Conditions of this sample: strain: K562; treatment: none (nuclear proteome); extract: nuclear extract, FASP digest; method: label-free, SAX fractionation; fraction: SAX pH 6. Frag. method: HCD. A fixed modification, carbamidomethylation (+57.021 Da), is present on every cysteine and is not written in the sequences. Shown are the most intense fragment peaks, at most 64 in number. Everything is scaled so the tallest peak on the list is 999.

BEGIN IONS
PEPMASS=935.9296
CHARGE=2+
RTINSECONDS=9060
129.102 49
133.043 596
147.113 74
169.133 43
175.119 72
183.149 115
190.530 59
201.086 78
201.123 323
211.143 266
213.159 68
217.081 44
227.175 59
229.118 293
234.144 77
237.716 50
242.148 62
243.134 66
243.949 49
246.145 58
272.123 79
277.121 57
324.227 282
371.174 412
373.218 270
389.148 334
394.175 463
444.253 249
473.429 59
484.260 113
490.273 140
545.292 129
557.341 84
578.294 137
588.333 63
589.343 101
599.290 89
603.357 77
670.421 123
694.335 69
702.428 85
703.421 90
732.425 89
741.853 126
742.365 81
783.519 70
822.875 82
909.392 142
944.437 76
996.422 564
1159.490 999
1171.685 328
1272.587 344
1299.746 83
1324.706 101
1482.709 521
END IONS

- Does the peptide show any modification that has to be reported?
  No modifications to list.

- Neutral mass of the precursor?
  1869.845 Da, the result of (m/z minus 1.00728) times 2.

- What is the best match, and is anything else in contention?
  DICPLLYSTDDAICSK
Posterior probability: 99%
Alternative assignments: -

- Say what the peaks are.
  1159.49 = y(10); 133.04 = immonium C(cam); 996.42 = y(9); 1482.71 = y(13); 394.18 = y(3); 371.17 = int. ICP; 1272.59 = y(11); 389.15 = b(3); 201.12 = a(2); 229.12 = b(2); 324.23 = int. PLL; 211.14 = int. PL; 909.39 = y(8); 578.29 = y(5); 741.85 = y(13)++; 183.15 = int. PL-CO; 484.26 = int. ICPL; 599.29 = b(5); 234.14 = y(2); 944.44 = b(8)-H2O; 147.11 = y(1); 227.18 = int. LL; 129.10 = y(1)-H2O; 217.08 = int. TD